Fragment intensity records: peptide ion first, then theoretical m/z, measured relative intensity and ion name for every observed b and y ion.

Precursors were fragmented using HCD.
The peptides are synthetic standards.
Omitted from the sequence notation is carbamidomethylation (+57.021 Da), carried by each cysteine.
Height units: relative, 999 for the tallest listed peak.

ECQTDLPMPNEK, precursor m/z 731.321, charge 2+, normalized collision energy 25
147.113	20	y1
276.155	20	y2
290.081	130	b2
390.198	20	y3
418.139	20	b3
487.251	739	y4
618.292	60	y5
634.214	60	b5
666.800	20	y11(2+)
715.344	999	y6
747.298	110	b6
828.428	200	y7
943.455	210	y8
975.391	20	b8
1044.503	240	y9
1172.562	120	y10

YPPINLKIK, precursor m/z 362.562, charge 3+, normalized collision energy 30
147.113	749	y1
260.197	410	y2
261.123	240	b2
308.213	549	y5(2+)
358.176	20	b3
364.755	80	y6(2+)
388.292	290	y3
413.281	909	y7(2+)
461.808	350	y8(2+)
501.376	210	y4
615.419	999	y5
728.503	539	y6
825.556	290	y7

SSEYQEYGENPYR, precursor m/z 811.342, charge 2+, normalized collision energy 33
175.071	200	b2
175.119	220	y1
304.114	470	b3
338.182	50	y2
435.235	579	y3
467.177	130	b4
549.278	480	y4
595.236	50	b5
678.321	130	y5
724.278	60	b6
735.342	949	y6
898.405	999	y7
1027.448	849	y8
1155.506	529	y9
1318.570	250	y10
1447.612	40	y11

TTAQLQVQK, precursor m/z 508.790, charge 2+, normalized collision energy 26
147.113	140	y1
203.103	380	b2
274.140	20	b3
275.171	80	y2
372.224	30	y6(2+)
374.240	120	y3
402.198	60	b4
407.743	100	y7(2+)
458.267	80	y8(2+)
502.298	180	y4
515.282	50	b5
615.382	340	y5
643.341	20	b6
742.409	40	b7
743.441	330	y6
814.478	999	y7
870.468	20	b8
915.526	70	y8